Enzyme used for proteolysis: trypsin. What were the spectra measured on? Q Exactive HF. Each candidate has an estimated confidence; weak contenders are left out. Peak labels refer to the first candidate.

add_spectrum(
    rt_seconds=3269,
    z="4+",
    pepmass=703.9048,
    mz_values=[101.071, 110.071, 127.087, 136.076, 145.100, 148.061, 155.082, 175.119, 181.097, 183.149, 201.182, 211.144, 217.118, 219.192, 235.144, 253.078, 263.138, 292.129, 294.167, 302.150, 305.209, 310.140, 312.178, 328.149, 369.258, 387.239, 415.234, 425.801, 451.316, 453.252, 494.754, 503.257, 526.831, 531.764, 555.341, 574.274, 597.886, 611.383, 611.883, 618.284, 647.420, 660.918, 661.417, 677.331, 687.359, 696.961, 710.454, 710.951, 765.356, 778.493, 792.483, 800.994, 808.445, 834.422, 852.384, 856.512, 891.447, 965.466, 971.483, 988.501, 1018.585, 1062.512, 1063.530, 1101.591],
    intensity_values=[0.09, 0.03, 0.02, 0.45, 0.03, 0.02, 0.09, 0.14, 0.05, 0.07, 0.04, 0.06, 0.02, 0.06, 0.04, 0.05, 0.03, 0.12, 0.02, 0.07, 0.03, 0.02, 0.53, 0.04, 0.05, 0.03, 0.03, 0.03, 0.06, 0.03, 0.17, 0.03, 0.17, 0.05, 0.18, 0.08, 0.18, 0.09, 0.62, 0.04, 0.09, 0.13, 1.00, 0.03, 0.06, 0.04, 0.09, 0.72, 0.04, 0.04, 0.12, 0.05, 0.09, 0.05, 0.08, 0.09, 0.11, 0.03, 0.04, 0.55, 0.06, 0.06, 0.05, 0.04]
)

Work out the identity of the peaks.
175.119	y1
312.178	y2
574.274	y4
687.359	y5
834.422	y6
891.447	y7
988.501	y8
494.754	y8++
1101.591	y9
369.258	b1++
425.801	b2++
526.831	b4++
555.341	b5++
611.883	b6++
661.417	b7++
710.951	b8++
792.483	b9++
856.512	b10++
294.167	y2-H2O
127.087	internal PG-CO
155.082	internal PG
183.149	internal LP-CO
211.144	internal LP
235.144	internal VY-CO
263.138	internal VY
292.129	internal YQ
302.150	internal PGF
415.234	internal LPGF
677.331	internal PGFLFD
101.071	imm. Q
110.071	imm. H
136.076	imm. Y
305.209	tag ion

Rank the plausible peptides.
(itraq8)-K(itraq8)LSDGLVVYQLPGFLFDHR
Confidence in the match: firm

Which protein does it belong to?
Uncharacterized protein (C7M84_007933, A0A3R7SSY1), residues 134 to 152.

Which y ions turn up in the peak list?
y1, y2, y4, y5, y6, y7, y8 and y9.